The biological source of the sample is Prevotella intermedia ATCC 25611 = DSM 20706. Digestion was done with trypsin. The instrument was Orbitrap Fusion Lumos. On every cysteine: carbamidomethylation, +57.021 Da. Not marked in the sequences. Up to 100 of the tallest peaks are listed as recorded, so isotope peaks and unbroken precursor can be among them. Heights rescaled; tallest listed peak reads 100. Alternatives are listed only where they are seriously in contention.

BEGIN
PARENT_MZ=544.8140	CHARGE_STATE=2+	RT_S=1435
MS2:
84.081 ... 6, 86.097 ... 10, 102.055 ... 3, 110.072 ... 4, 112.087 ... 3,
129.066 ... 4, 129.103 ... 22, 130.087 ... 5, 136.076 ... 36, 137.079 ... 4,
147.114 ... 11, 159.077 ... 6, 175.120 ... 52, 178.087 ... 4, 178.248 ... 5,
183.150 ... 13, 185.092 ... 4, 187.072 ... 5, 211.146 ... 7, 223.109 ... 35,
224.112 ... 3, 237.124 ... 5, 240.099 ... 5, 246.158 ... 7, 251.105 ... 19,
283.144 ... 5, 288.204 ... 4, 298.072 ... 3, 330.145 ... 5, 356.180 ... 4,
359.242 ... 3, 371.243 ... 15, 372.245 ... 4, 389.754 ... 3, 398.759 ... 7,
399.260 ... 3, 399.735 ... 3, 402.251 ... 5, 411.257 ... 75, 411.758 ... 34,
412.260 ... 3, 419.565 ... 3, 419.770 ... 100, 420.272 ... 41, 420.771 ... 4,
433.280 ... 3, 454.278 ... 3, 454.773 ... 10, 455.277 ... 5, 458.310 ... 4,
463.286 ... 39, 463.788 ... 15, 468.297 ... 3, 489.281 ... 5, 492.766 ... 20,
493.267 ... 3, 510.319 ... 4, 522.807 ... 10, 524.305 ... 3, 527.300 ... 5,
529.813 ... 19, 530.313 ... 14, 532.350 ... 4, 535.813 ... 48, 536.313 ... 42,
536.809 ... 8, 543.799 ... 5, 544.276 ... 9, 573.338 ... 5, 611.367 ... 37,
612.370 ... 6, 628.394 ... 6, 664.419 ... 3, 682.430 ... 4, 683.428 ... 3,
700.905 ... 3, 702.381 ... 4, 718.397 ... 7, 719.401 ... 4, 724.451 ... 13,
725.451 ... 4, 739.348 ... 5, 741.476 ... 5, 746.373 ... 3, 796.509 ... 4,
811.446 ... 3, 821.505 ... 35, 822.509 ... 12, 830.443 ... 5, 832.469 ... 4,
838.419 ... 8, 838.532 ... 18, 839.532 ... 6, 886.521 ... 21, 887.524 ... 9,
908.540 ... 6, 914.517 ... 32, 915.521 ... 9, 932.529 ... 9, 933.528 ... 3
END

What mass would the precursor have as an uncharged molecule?
Evaluating 2 × (m/z − 1.00728) gives 1087.613 Da.

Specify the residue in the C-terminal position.
R, that is, arginine.

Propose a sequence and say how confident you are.
YSPITRPVR
ID confidence: 99%

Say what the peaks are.
175.120 -> y1, 371.243 -> y3, 628.394 -> y5, 741.476 -> y6, 838.532 -> y7, 419.770 -> y7++, 463.286 -> y8++, 251.105 -> b2, 718.397 -> b6, 914.517 -> b8, 510.319 -> y4-NH3, 611.367 -> y5-NH3, 724.451 -> y6-NH3, 821.505 -> y7-NH3, 411.257 -> y7-NH3++, 908.540 -> y8-NH3, 454.278 -> y8-H2O++, 454.773 -> y8-NH3++, 330.145 -> b3-H2O, 223.109 -> a2, 886.521 -> a8, 535.813 -> precursor-H2O++, 183.150 -> internal PI-CO, 185.092 -> internal SP, 211.146 -> internal PI, 468.297 -> internal PITR, 664.419 -> internal PITRPV, 86.097 -> L/I immonium, 112.087 -> R-NH3 immonium, 136.076 -> Y immonium, 137.079 -> Y immonium 13C, 224.112 -> a2 13C, 372.245 -> y3 13C, 411.758 -> y7-NH3++ 13C, 412.260 -> y7-NH3++ 13C2, 420.272 -> y7++ 13C, 420.771 -> y7++ 13C2, 455.277 -> y8-NH3++ 13C, 463.788 -> y8++ 13C, 536.313 -> precursor-H2O++ 13C, 612.370 -> y5-NH3 13C, 719.401 -> b6 13C, 725.451 -> y6-NH3 13C, 822.509 -> y7-NH3 13C, 839.532 -> y7 13C, 887.524 -> a8 13C, 915.521 -> b8 13C
Likely interfering peptide: EQQEDVIAR, charge 2, m/z 544.27; its peaks: 246.158 -> y2, 359.242 -> y3, 458.310 -> y4, 573.338 -> y5, 702.381 -> y6, 830.443 -> y7